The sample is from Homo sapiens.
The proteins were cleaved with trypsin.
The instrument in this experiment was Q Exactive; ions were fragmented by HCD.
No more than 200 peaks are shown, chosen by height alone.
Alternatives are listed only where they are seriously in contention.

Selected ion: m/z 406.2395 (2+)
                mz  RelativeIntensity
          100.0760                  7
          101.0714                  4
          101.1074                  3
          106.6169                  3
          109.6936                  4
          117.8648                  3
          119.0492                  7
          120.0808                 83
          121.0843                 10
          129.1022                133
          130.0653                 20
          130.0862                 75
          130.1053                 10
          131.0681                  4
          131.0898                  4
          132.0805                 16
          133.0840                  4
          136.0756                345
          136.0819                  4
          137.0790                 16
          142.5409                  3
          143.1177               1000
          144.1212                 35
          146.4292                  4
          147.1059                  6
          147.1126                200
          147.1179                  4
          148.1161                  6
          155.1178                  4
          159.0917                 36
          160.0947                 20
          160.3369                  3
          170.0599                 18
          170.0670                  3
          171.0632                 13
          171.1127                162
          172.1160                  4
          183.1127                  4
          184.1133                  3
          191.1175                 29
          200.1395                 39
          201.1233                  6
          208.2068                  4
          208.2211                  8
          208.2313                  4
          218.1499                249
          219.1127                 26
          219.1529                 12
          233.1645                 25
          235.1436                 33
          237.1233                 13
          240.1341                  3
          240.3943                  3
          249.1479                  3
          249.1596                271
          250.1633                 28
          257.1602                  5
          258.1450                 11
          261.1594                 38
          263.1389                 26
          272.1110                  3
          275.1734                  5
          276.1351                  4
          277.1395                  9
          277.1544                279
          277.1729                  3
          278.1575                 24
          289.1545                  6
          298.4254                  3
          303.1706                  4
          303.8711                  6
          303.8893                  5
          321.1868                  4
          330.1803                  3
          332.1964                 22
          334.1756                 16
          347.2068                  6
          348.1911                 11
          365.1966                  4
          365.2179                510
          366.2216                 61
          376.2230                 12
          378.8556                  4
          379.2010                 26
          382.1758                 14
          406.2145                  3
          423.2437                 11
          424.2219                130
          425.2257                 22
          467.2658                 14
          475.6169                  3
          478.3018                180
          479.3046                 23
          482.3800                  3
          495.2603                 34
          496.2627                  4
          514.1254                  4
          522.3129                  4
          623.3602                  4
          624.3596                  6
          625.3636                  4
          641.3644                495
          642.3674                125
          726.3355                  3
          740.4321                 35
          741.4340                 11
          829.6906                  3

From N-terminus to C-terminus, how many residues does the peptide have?
Its length is 7 residues.

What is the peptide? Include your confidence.
AVYIFAK (confidence 99%)

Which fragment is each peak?
- imm. K, 101.1074
- imm. F, 120.0808
- imm. F iso1, 121.0843
- y1-18, 129.1022
- y1-17, 130.0862
- y1-18 iso1, 130.1053
- y1-17 iso1, 131.0898
- imm. Y, 136.0756
- imm. Y iso1, 137.0790
- a2, 143.1177
- a2 iso1, 144.1212
- y1, 147.1126
- y1 iso1, 148.1161
- b2, 171.1127
- b2 iso1, 172.1160
- FA-28 internal, 191.1175
- y2-18, 200.1395
- y2-17, 201.1233
- y2, 218.1499
- FA internal, 219.1127
- y2 iso1, 219.1529
- IF-28 internal, 233.1645
- VY-28 internal, 235.1436
- YI-28 internal, 249.1596
- YI-28 internal iso1, 250.1633
- IF internal, 261.1594
- VY internal, 263.1389
- YI internal, 277.1544
- YI internal iso1, 278.1575
- y5^2+, 321.1868
- IFA internal, 332.1964
- b3, 334.1756
- y3-18, 347.2068
- y3-17, 348.1911
- y3, 365.2179
- y3 iso1, 366.2216
- VYI internal, 376.2230
- YIF internal, 424.2219
- YIF internal iso1, 425.2257
- y4, 478.3018
- y4 iso1, 479.3046
- YIFA internal, 495.2603
- YIFA internal iso1, 496.2627
- y5, 641.3644
- y5 iso1, 642.3674
- y6, 740.4321
- y6 iso1, 741.4340

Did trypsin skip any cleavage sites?
Zero.

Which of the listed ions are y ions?
y1, y2, y3, y4, y5 and y6.

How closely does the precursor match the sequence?
We calculate m/z 406.2393, so the error is +0.6 ppm.

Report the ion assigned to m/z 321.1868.
m/z 321.1868 = y5^2+; the last 5 residues (YIFAK), charge 2+.